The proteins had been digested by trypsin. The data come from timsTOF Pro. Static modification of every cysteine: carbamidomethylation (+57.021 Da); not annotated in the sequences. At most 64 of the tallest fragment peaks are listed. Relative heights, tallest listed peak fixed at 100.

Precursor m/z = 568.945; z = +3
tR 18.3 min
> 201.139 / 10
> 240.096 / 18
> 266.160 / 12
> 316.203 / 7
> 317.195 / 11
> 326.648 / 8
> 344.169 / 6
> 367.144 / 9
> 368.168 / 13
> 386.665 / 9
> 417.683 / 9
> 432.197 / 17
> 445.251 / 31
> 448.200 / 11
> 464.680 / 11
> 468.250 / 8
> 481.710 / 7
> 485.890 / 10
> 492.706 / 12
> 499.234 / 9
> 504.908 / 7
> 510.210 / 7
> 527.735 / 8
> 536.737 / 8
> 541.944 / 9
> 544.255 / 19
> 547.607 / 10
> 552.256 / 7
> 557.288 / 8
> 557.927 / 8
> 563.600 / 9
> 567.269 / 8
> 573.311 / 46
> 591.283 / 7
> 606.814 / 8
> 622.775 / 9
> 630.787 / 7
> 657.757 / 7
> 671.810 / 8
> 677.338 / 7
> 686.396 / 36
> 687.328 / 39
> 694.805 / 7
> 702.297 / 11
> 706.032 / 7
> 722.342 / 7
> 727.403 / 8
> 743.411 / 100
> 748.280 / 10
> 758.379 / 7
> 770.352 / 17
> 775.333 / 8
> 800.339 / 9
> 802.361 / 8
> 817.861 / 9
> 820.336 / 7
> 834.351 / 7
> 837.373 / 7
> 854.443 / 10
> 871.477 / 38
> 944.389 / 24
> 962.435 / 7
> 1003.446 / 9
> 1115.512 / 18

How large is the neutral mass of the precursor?
1703.813 Da; that is (m/z − 1.00728) times 3.

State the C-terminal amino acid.
Arginine, i.e. R.

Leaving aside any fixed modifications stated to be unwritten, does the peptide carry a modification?
The answer is yes: oxidation on M7.

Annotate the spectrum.
266.16 b(2), 317.20 y(3), 344.17 b(6)^2, 417.68 b(7)^2, 445.25 y(4), 481.71 b(8)^2, 499.23 b(4)-NH3, 573.31 y(5), 630.79 b(11)^2, 686.40 y(6), 687.33 b(6), 743.41 y(7), 834.35 b(7), 854.44 y(8)-NH3, 871.48 y(8), 944.39 b(8)-H2O, 1115.51 b(10)-NH3

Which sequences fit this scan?
1. KHYSGNM(ox)QGLQQAAR, 99%

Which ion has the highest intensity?
m/z 743.411 is labelled y(7), which refers to the last 7 residues (GLQQAAR), charge 1+.

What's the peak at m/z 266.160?
The peak at m/z 266.160 is the ion b(2), which here means the first 2 residues (KH), charge 1+.

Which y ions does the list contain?
y3, y4, y5, y6, y7 and y8.

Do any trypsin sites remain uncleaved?
It contains 1, located after K1.